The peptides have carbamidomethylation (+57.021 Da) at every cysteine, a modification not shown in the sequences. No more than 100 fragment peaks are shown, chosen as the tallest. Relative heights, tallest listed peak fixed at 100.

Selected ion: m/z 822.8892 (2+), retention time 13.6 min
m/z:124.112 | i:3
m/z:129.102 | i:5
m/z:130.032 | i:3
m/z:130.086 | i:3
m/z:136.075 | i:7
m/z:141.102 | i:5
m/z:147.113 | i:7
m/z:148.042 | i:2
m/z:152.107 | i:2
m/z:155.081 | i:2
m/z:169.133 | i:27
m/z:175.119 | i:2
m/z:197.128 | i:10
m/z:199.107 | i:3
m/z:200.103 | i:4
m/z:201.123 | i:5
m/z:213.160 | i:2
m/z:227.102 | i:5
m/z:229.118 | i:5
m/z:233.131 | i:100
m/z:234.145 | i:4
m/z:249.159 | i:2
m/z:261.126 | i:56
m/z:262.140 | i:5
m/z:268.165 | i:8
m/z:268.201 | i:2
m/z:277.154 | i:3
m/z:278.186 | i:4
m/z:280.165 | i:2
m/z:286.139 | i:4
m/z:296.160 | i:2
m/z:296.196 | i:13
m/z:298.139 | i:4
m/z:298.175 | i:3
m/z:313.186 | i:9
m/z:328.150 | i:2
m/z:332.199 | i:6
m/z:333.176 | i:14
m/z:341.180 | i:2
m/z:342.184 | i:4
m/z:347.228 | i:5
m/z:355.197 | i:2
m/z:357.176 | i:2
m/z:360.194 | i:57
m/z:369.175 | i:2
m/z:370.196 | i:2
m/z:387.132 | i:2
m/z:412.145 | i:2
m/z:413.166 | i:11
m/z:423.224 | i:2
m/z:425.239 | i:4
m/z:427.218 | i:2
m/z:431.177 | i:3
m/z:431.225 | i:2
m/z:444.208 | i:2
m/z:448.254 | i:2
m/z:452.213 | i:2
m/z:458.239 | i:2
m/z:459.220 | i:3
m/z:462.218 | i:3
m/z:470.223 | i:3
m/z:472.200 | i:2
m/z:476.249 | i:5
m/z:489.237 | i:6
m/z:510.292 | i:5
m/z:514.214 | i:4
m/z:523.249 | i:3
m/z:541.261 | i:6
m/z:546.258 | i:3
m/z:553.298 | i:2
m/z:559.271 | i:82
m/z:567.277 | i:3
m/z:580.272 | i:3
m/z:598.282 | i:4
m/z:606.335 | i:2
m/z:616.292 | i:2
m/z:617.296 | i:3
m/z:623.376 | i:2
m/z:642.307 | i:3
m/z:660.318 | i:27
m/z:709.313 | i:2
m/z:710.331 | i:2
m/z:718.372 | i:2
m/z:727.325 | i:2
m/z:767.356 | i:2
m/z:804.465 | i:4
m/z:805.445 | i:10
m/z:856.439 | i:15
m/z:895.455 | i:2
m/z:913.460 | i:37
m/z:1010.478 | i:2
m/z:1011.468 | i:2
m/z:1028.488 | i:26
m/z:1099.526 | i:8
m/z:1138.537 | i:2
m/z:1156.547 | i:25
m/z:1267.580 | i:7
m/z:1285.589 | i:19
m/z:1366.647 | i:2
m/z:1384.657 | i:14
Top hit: M(ox)IVEGAN(deam)GPVTPEADK
P(correct): 99%
Modifications: oxidation on M1 and deamidation on N7
Chemical formula: C69H113N17O27S
Precursor error: -4.5 ppm
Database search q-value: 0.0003
Protein's organism: Coprothermobacter proteolyticus
Annotated peaks:
147.113: y1
262.140: y2
333.176: y3
462.218: y4
559.271: y5
660.318: y6
856.439: y8
913.460: y9
1028.488: y10
1099.526: y11
1156.547: y12
1285.589: y13
1384.657: y14
261.126: b2
360.194: b3
489.237: b4
546.258: b5
617.296: b6
129.102: y1-H2O
130.086: y1-NH3
444.208: y4-H2O
541.261: y5-H2O
642.307: y6-H2O
895.455: y9-H2O
1010.478: y10-H2O
1011.468: y10-NH3
1138.537: y12-H2O
1267.580: y13-H2O
1366.647: y14-H2O
197.128: b2-CH4SO
296.196: b3-CH4SO
342.184: b3-H2O
425.239: b4-CH4SO
553.298: b6-CH4SO
233.131: a2
332.199: a3
155.081: int. GP
199.107: int. TP
201.123: int. VT
213.160: int. IV
227.102: int. PE
229.118: int. VE
280.165: int. PVT-H2O
286.139: int. VEG
298.139: int. PEA
298.175: int. PVT
328.150: int. TPE
355.197: int. GPVT
357.176: int. VEGA
369.175: int. N(deam)GPV
413.166: int. PEAD
427.218: int. VTPE

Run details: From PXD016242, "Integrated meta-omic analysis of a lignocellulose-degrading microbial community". Recorded for this sample: organism: SEM1b microbial consortium (Ruminiclostridium thermocellum, Coprothermobacter proteolyticus, Methanothermobacter thermautotrophicus and others); material: cells from culture; medium: spruce cellulose medium; time: 18 h. Protease for the digest: trypsin. Spectra from Q Exactive, fragmentation method HCD.